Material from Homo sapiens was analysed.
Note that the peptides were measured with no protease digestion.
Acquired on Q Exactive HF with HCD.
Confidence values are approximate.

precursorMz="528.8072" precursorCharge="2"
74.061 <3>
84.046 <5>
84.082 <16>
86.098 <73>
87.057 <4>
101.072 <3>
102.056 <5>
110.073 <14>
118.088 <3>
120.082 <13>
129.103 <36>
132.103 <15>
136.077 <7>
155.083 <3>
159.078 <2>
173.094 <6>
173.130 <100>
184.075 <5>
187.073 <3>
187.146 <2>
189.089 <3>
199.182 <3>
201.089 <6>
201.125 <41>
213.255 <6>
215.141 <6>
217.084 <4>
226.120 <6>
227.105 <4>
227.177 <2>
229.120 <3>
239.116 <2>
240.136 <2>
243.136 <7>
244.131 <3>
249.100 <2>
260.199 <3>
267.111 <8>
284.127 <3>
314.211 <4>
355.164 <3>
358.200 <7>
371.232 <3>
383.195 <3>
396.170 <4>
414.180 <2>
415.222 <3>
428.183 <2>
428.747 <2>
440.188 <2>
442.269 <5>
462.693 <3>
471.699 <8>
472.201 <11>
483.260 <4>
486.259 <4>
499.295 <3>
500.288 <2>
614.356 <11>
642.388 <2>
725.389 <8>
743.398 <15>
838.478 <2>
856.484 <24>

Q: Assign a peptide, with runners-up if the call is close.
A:
  SLLEKAGPEL, confident

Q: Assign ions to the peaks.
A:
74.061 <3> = ?
84.046 <5> = imm E-H2O
84.082 <16> = imm K-NH3
86.098 <73> = imm L/I
87.057 <4> = ?
101.072 <3> = ?
102.056 <5> = imm E
110.073 <14> = ?
118.088 <3> = ?
120.082 <13> = ?
129.103 <36> = ?
132.103 <15> = y1
136.077 <7> = ?
155.083 <3> = internal GP
159.078 <2> = ?
173.094 <6> = ?
173.130 <100> = a2
184.075 <5> = ?
187.073 <3> = ?
187.146 <2> = ?
189.089 <3> = ?
199.182 <3> = internal LL-CO
201.089 <6> = ?
201.125 <41> = b2
213.255 <6> = ?
215.141 <6> = ?
217.084 <4> = ?
226.120 <6> = internal AGP
227.105 <4> = internal PE
227.177 <2> = internal LL
229.120 <3> = ?
239.116 <2> = ?
240.136 <2> = ?
243.136 <7> = y2-H2O
244.131 <3> = ?
249.100 <2> = ?
260.199 <3> = ?
267.111 <8> = ?
284.127 <3> = internal GPE
314.211 <4> = b3
355.164 <3> = internal AGPE
358.200 <7> = y3
371.232 <3> = internal LEK
383.195 <3> = ?
396.170 <4> = ?
414.180 <2> = ?
415.222 <3> = y4
428.183 <2> = ?
428.747 <2> = y8^2
440.188 <2> = ?
442.269 <5> = internal LEKA
462.693 <3> = ?
471.699 <8> = ?
472.201 <11> = ?
483.260 <4> = ?
486.259 <4> = y5
499.295 <3> = ?
500.288 <2> = ?
614.356 <11> = y6
642.388 <2> = b6
725.389 <8> = y7-H2O
743.398 <15> = y7
838.478 <2> = y8-H2O
856.484 <24> = y8

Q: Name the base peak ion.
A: At m/z 173.130: a2, corresponding to the first 2 residues (SL), charge 1+, minus CO.

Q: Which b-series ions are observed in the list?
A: b2, b3 and b6.